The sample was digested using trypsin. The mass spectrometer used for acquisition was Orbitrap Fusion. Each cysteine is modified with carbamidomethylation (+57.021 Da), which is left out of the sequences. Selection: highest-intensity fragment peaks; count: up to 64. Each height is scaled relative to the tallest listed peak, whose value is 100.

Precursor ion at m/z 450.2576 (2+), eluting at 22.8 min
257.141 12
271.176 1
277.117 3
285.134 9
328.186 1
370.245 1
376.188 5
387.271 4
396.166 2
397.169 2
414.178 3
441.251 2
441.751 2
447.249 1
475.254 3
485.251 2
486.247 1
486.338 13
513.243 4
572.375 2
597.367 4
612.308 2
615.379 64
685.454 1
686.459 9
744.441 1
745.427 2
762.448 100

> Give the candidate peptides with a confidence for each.
HFEVVIR (0.99)

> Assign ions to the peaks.
y_3: 387.271
y_4: 486.338
y_5: 615.379
y_6: 762.448
b_2: 285.134
b_3: 414.178
b_4: 513.243
b_5: 612.308
y_2-NH3: 271.176
y_3-NH3: 370.245
y_5-H2O: 597.367
y_6-H2O: 744.441
y_6-NH3: 745.427
b_3-H2O: 396.166
a_2: 257.141
a_4: 485.251
precursor-H2O++: 441.251
int. FE: 277.117
int. EVV: 328.186
int. FEV: 376.188
int. FEVV: 475.254

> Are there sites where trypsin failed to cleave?
No, none.

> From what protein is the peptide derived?
DNA-directed RNA polymerase subunit beta' (rpoC, A0AA94F5X4, Flavobacterium columnare), residues 1256 to 1262 (other genes whose proteins hold it: 1).

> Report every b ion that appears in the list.
b2, b3, b4 and b5.

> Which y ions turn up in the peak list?
y3, y4, y5 and y6.